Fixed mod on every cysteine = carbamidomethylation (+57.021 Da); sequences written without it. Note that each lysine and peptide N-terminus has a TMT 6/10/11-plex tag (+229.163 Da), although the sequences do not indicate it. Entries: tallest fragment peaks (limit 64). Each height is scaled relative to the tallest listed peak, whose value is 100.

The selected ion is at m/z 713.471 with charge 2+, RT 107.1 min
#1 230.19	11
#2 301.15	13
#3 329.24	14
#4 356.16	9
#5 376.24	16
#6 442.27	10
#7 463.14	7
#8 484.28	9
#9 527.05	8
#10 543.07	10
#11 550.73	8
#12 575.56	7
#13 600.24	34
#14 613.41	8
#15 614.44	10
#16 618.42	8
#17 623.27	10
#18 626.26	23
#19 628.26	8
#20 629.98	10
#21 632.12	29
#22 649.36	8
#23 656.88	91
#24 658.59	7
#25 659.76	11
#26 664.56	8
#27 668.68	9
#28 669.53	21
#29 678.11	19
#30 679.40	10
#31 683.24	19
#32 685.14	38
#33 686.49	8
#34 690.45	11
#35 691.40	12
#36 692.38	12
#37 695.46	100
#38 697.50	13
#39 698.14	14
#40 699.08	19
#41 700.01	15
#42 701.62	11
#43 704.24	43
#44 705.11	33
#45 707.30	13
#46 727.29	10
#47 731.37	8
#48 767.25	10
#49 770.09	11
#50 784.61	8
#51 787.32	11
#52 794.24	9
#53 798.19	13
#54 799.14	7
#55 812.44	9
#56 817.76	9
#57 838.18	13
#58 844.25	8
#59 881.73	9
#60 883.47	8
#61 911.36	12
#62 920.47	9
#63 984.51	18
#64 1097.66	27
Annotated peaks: 628.26 y5 | 984.51 y9 | 1097.66 y10 +L | 329.24 b1 +V | 442.27 b2 +L | 727.29 b5 +TLA | 911.36 b7 +AL | 301.15 a1 | 704.24 precursor-H2O++
Proposed peptides:
  VLTLAALLLNR, probability 99%
Calculated monoisotopic mass: 1424.9282 Da | Intensity explained: 15% | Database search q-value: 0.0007 | Protein's organism: Mus musculus | Order not fixed by the main ion series: T3-A5, L8-R11

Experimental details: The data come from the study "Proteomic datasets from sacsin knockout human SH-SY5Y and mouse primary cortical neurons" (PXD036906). The sample under study is from Mus musculus. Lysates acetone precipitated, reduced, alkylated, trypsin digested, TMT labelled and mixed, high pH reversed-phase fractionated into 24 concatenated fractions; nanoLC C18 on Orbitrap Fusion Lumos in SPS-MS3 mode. Digestion: trypsin. Spectra were acquired by CID fragmentation. Fragment masses are of low resolution, good to about 0.5 m/z.